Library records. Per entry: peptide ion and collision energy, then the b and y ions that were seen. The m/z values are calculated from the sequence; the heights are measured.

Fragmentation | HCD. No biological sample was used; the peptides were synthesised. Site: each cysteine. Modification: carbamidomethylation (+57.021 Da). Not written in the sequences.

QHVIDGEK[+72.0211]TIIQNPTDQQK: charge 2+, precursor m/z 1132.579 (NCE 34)
147.113/14 <y(1)>, 266.125/38 <b(2)>, 365.193/57 <b(3)>, 518.257/13 <y(4)>, 716.357/100 <y(6)>
830.400/19 <y(7)>, 958.459/20 <y(8)>, 1071.543/39 <y(9)>, 1184.627/25 <y(10)>, 1285.675/27 <y(11)>

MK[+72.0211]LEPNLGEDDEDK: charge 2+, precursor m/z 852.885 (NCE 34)
147.113/42 <y(1)>, 262.140/16 <y(2)>, 332.164/100 <b(2)>, 445.248/42 <b(3)>, 506.209/7 <y(4)>
574.291/8 <b(4)>, 621.236/10 <y(5)>, 807.300/21 <y(7)>, 920.384/17 <y(8)>, 1034.427/10 <y(9)>
1131.480/98 <y(10)>, 1260.523/11 <y(11)>, 1373.607/31 <y(12)>

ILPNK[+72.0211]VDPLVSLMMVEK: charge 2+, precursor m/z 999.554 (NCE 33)
147.113/16 <y(1)>, 227.175/11 <b(2)>, 276.155/18 <y(2)>, 375.224/18 <y(3)>, 506.264/22 <y(4)>
637.305/19 <y(5)>, 638.387/5 <b(5)>, 750.389/11 <y(6)>, 837.421/42 <y(7)>, 886.470/20 <y(15)^2>
936.489/16 <y(8)>, 1049.573/8 <y(9)>, 1146.626/100 <y(10)>, 1261.653/73 <y(11)>, 1360.721/37 <y(12)>
1560.838/8 <y(13)>, 1674.880/5 <y(14)>, 1771.933/4 <y(15)>

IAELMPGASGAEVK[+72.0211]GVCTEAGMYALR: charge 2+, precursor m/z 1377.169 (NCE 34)
175.119/29 <y(1)>, 185.128/36 <b(2)>, 314.171/100 <b(3)>, 359.240/7 <y(3)>, 427.255/19 <b(4)>
522.303/10 <y(4)>, 653.344/5 <y(5)>, 710.365/11 <y(6)>, 781.403/23 <y(7)>, 910.445/7 <y(8)>
1011.493/7 <y(9)>, 1327.613/7 <y(12)>

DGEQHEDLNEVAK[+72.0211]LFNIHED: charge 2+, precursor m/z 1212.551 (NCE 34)
400.146/100 <y(3)>, 567.216/35 <b(5)>, 584.231/30 <b(10)^2>, 696.258/36 <b(6)>, 811.285/27 <b(7)>
924.369/45 <b(8)>, 1038.412/38 <b(9)>, 1158.579/37 <y(9)>, 1167.455/40 <b(10)>, 1337.560/40 <b(12)>

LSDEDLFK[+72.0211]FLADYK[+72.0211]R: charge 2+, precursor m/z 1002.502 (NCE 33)
175.119/41 <y(1)>, 201.123/19 <b(2)>, 316.150/13 <b(3)>, 375.235/10 <y(2)>, 445.193/9 <b(4)>
538.298/61 <y(3)>, 560.220/25 <b(5)>, 653.325/24 <y(4)>, 673.304/5 <b(6)>, 724.362/50 <y(5)>
820.372/4 <b(7)>, 837.446/53 <y(6)>, 984.515/100 <y(7)>, 1020.488/4 <b(8)>, 1184.631/97 <y(8)>
1331.699/74 <y(9)>, 1444.783/17 <y(10)>, 1559.810/25 <y(11)>, 1803.880/4 <y(13)>

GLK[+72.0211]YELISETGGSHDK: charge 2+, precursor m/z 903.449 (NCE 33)
147.113/6 <y(1)>, 171.113/14 <b(2)>, 262.140/5 <y(2)>, 371.229/93 <b(3)>, 399.199/19 <y(3)>
486.231/9 <y(4)>, 534.292/6 <b(4)>, 543.252/12 <y(5)>, 572.286/1 <y(11)^2>, 600.274/25 <y(6)>
663.335/9 <b(5)>, 701.321/32 <y(7)>, 776.419/10 <b(6)>, 818.397/4 <y(14)^2>, 830.364/14 <y(8)>
889.503/2 <b(7)>, 917.396/100 <y(9)>, 1030.480/56 <y(10)>, 1143.564/46 <y(11)>, 1272.607/41 <y(12)>
1435.670/50 <y(13)>, 1635.786/3 <y(14)>

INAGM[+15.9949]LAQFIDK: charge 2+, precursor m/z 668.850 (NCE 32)
147.113/56 <y(1)>, 228.134/100 <b(2)>, 299.171/18 <b(3)>, 356.193/11 <b(4)>, 375.224/31 <y(3)>
491.257/11 <y(8)^2>, 503.228/5 <b(5)>, 522.292/21 <y(4)>, 612.308/88 <y(11)^2>, 616.312/9 <b(6)>
650.351/52 <y(5)>, 721.388/48 <y(6)>, 815.408/26 <b(8)>, 834.472/27 <y(7)>, 981.507/4 <y(8)>
1038.529/31 <y(9)>, 1109.566/34 <y(10)>, 1223.609/6 <y(11)>

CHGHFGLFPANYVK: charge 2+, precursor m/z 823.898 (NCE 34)
147.113/52 <y(1)>, 246.181/32 <y(2)>, 298.097/100 <b(2)>, 355.118/43 <b(3)>, 405.179/8 <b(7)^2>
409.245/30 <y(3)>, 478.713/26 <b(8)^2>, 492.177/41 <b(4)>, 523.287/19 <y(4)>, 527.240/14 <b(9)^2>
562.758/29 <b(10)^2>, 619.780/37 <b(11)^2>, 639.246/28 <b(5)>, 691.377/87 <y(6)>, 696.267/16 <b(6)>
701.311/20 <b(12)^2>, 809.351/53 <b(7)>, 838.446/30 <y(7)>, 951.530/9 <y(8)>, 956.420/100 <b(8)>
1008.551/52 <y(9)>, 1124.509/35 <b(10)>, 1155.620/32 <y(10)>, 1238.552/33 <b(11)>, 1292.679/18 <y(11)>
1349.700/31 <y(12)>, 1401.616/21 <b(12)>

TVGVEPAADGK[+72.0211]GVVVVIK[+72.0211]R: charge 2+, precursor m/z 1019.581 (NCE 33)
175.119/15 <y(1)>, 201.123/21 <b(2)>, 258.145/39 <b(3)>, 357.213/15 <b(4)>, 375.235/11 <y(2)>
486.256/5 <b(5)>, 488.319/18 <y(3)>, 583.309/1 <b(6)>, 587.388/20 <y(4)>, 654.346/1 <b(7)>
686.456/18 <y(5)>, 726.391/3 <b(15)^2>, 776.956/23 <y(14)^2>, 785.524/28 <y(6)>, 884.593/8 <y(7)>
897.431/3 <b(10)>, 941.614/52 <y(8)>, 1141.730/11 <y(9)>, 1198.752/59 <y(10)>, 1313.779/34 <y(11)>
1384.816/26 <y(12)>, 1455.853/14 <y(13)>, 1552.906/100 <y(14)>, 1663.927/4 <b(17)>, 1681.948/18 <y(15)>
1838.038/2 <y(17)>

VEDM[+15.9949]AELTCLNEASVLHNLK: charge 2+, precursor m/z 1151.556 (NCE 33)
147.113/16 <y(1)>, 229.118/22 <b(2)>, 260.197/11 <y(2)>, 344.145/53 <b(3)>, 374.240/59 <y(3)>
491.181/25 <b(4)>, 511.299/100 <y(4)>, 562.218/27 <b(5)>, 624.383/76 <y(5)>, 691.260/28 <b(6)>
723.451/18 <y(6)>, 804.344/16 <b(7)>, 810.483/40 <y(7)>, 881.520/39 <y(8)>, 1010.563/29 <y(9)>
1124.606/57 <y(10)>, 1237.690/42 <y(11)>